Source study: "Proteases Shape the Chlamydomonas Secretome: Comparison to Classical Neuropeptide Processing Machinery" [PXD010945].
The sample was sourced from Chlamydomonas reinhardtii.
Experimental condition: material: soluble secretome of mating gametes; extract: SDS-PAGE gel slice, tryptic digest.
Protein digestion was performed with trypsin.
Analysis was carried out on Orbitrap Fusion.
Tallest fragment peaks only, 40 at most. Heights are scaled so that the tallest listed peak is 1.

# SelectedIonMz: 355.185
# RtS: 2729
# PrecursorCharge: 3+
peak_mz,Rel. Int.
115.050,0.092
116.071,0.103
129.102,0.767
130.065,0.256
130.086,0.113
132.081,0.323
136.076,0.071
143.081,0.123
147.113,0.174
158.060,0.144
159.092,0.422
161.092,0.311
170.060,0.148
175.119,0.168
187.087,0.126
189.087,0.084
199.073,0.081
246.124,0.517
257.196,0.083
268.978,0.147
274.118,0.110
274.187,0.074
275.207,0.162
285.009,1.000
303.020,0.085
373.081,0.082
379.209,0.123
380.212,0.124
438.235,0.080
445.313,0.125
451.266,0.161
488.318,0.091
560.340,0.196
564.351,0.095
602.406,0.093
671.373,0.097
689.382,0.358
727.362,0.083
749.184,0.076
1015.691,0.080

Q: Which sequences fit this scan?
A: TSWEDGLKK
Probability correct: 99%

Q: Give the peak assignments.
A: 129.102 [y1-18]; 130.086 [y1-17]; 147.113 [y1]; 159.092 [W immonium]; 161.092 [a2]; 189.087 [b2]; 257.196 [y2-18]; 275.207 [y2]; 438.235 [y7^2]; 445.313 [y4]; 560.340 [y5]; 671.373 [y6-18]; 689.382 [y6]

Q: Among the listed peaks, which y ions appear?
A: y1, y2, y4, y5, y6 and y7.

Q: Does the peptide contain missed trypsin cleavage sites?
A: Missed after K8; count 1.

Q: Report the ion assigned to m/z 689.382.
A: m/z 689.382 is assigned as y6, that is, the last 6 residues (EDGLKK), charge 1+.